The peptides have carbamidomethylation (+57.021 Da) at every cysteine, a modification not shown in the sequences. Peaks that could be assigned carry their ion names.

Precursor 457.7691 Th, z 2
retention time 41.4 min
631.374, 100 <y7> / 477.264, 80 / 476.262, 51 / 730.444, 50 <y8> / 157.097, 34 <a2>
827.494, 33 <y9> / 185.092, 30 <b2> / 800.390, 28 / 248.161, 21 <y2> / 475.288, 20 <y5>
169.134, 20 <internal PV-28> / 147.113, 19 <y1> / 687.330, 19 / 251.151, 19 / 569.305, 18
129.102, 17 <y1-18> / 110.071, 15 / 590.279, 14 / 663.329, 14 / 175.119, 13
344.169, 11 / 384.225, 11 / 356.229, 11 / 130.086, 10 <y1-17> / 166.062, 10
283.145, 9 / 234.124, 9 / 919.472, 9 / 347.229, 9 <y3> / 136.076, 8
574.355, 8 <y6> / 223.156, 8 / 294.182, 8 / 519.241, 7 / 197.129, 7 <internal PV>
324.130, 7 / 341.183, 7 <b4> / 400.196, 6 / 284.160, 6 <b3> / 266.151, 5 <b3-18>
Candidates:
  SPVGVGAVTK [confident, 99%]
PTMs: none
Theoretical neutral mass: 913.5233 Da
Precursor mass error: +0.4 ppm
Share of listed intensity explained: 51%
Observed mass: 913.524 Da
Order not fixed by the main ion series: G6-A7

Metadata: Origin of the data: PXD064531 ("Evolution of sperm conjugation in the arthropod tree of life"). Experimental condition: organism: Cuerna striata; material: spermatostyles (pooled from several males); extract: SDS-PAGE gel slice, in-gel tryptic digest; fraction: gel slice 3. Digest: trypsin. MS used: Orbitrap Fusion Lumos.